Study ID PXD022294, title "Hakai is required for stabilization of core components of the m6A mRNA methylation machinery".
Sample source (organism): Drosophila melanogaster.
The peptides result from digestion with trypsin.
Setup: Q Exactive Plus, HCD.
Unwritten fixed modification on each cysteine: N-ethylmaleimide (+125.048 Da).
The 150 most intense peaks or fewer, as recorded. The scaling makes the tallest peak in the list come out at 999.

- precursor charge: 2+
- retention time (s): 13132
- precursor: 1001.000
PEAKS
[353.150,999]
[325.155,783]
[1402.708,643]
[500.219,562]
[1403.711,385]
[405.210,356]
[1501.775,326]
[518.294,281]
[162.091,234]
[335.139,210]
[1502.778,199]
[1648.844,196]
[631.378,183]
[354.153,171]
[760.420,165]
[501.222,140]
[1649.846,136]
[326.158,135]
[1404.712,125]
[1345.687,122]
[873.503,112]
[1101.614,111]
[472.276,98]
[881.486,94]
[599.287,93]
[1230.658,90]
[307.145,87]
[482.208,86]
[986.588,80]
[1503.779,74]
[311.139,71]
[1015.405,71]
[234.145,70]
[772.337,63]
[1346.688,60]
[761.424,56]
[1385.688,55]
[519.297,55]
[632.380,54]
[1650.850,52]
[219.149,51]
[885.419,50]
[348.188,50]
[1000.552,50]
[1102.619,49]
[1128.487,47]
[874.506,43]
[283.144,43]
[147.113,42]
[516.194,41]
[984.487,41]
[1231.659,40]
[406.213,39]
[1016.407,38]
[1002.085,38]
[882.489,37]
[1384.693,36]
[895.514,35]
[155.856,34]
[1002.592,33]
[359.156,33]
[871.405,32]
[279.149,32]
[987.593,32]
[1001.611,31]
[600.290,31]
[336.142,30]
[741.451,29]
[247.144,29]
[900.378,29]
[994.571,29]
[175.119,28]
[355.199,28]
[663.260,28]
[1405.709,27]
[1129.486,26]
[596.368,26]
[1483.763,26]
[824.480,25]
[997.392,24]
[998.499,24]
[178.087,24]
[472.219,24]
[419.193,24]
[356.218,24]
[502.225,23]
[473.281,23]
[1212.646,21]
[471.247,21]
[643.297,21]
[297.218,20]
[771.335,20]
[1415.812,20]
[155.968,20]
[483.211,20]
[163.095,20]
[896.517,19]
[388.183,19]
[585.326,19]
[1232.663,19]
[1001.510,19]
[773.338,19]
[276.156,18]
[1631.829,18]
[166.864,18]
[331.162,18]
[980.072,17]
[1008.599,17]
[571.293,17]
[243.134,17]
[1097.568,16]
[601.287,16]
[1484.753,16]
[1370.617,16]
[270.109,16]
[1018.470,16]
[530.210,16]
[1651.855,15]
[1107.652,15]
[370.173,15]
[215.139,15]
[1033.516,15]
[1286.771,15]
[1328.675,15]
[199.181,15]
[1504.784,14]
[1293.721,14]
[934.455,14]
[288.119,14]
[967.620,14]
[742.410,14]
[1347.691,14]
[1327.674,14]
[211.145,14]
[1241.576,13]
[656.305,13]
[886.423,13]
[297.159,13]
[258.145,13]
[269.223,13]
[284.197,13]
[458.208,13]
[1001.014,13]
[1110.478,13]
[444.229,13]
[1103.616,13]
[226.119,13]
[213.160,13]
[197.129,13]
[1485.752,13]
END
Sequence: [+42.0106]-FYFVGDEDLLEIIGNSK
Conf.: 60%
Measured neutral mass: 1999.985 Da
Ion assignments:
* 147.113 = y1
* 162.091 = a1
* 163.095 = a1 13C
* 215.139 = int. LE-CO
* 219.149 = int. FV-CO
* 234.145 = y2
* 243.134 = int. LE
* 247.144 = int. FV
* 283.144 = int. YF-CO
* 284.197 = int. IIG
* 311.139 = int. YF
* 325.155 = a2
* 326.158 = a2 13C
* 331.162 = y3-NH3
* 335.139 = b2-H2O
* 336.142 = b2-H2O 13C
* 348.188 = y3
* 353.150 = b2
* 354.153 = b2 13C
* 356.218 = int. LLE
* 388.183 = y4-NH3
* 405.210 = y4
* 406.213 = y4 13C
* 419.193 = int. FVGD
* 471.247 = int. EDLL
* 472.219 = a3
* 482.208 = b3-H2O
* 483.211 = b3-H2O 13C
* 500.219 = b3
* 501.222 = b3 13C
* 502.225 = b3 13C2
* 518.294 = y5
* 519.297 = y5 13C
* 571.293 = a4
* 599.287 = b4
* 600.290 = b4 13C
* 631.378 = y6
* 632.380 = y6 13C
* 656.305 = b5
* 742.410 = y7-H2O
* 760.420 = y7
* 761.424 = y7 13C
* 771.335 = b6
* 873.503 = y8
* 874.506 = y8 13C
* 900.378 = b7
* 986.588 = y9
* 987.593 = y9 13C
* 997.392 = b8-H2O
* 1015.405 = b8
* 1016.407 = b8 13C
* 1101.614 = y10
* 1102.619 = y10 13C
* 1103.616 = y10 13C2
* 1110.478 = b9-H2O
* 1128.487 = b9
* 1129.486 = b9 13C
* 1212.646 = y11-H2O
* 1230.658 = y11
* 1231.659 = y11 13C
* 1232.663 = y11 13C2
* 1241.576 = b10
* 1327.674 = y12-H2O
* 1328.675 = y12-H2O 13C
* 1345.687 = y12
* 1346.688 = y12 13C
* 1347.691 = y12 13C2
* 1370.617 = b11
* 1384.693 = y13-H2O
* 1385.688 = y13-NH3
* 1402.708 = y13
* 1403.711 = y13 13C
* 1404.712 = y13 13C2
* 1405.709 = y13 13C3
* 1483.763 = y14-H2O
* 1501.775 = y14
* 1502.778 = y14 13C
* 1503.779 = y14 13C2
* 1504.784 = y14 13C3
* 1631.829 = y15-NH3
* 1648.844 = y15
* 1649.846 = y15 13C
* 1650.850 = y15 13C2
* 1651.855 = y15 13C3